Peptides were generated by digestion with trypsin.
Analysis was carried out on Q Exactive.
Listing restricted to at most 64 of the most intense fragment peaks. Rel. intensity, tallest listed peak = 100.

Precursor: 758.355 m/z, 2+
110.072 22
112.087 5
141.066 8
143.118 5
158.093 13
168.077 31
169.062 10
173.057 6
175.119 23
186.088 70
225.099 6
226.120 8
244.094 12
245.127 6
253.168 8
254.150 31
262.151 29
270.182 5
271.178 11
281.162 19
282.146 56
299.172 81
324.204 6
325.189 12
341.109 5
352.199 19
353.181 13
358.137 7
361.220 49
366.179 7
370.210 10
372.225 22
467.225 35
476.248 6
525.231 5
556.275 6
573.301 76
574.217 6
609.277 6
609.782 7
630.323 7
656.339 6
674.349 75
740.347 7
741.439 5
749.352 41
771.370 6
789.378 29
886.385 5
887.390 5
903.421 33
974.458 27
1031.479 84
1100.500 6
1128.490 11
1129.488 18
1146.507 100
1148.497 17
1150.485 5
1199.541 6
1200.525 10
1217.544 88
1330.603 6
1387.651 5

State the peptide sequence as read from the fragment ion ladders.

The 2+ precursor at m/z 758.355 corresponds to a neutral mass of 1514.695 Da.

Reading from the C-terminal end, the y series starts at water plus a proton (19.018):
y1 175.119: +156.101 = R
y2 262.151: +87.032 = S
y3 361.220: +99.069 = V
y4 476.248: +115.028 = D
y5 573.301: +97.053 = P
y6 674.349: +101.048 = T
y7 789.378: +115.029 = D
y8 903.421: +114.043 = N
y9 974.458: +71.037 = A
y10 1031.479: +57.021 = G
y11 1146.507: +115.028 = a gap consistent with D
y12 1217.544: +71.037 = A
y14 1387.651: +170.107 = a gap that may be A + V, or G + L/I (this step gives no order)
From the last y ion to the intact peptide (MH+): 128.05 = Q

b series from the N-terminal end, starting value H+ (1.007):
b2 186.088: +185.081 = a gap that may be A + N, or G + Q (this step gives no order)
b3 299.172: +113.084 = L/I
b4 370.210: +71.038 = A

The complement of y 1387.651 lies 57.03 from b 186.088: G

Combined: QGLA[gap 115.028]GANDTPDVSR. These steps give only the mass of each gap. L = Leu or Ile.

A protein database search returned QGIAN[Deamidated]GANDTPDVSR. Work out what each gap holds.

115.028 = N[Deamidated] (calculated 115.027)
The peptide's calculated mass is 1514.696 Da.

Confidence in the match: 0.99
Identified fragments: 112.09 -> immonium R-NH3, 158.09 -> a2, 168.08 -> b2-H2O, 169.06 -> b2-NH3, 173.06 -> N[Deamidated]G internal, 175.12 -> y1, 186.09 -> b2, 244.09 -> AN[Deamidated]G internal, 245.13 -> y2-NH3, 262.15 -> y2, 271.18 -> a3, 281.16 -> b3-H2O, 282.15 -> b3-NH3, 299.17 -> b3, 352.20 -> b4-H2O, 353.18 -> b4-NH3, 358.14 -> N[Deamidated]GAN internal, 361.22 -> y3, 370.21 -> b4, 467.23 -> b5-H2O, 476.25 -> y4, 525.23 -> b6-NH3, 556.28 -> y5-NH3, 573.30 -> y5, 609.28 -> y12 2+, 609.78 -> y12 2+ M+1, 656.34 -> y6-H2O, 674.35 -> y6, 749.35 -> parent-H2O 2+, 771.37 -> y7-H2O, 789.38 -> y7, 903.42 -> y8, 974.46 -> y9, 1031.48 -> y10, 1128.49 -> y11-H2O, 1129.49 -> y11-NH3, 1146.51 -> y11, 1199.54 -> y12-H2O, 1200.53 -> y12-NH3, 1217.54 -> y12, 1387.65 -> y14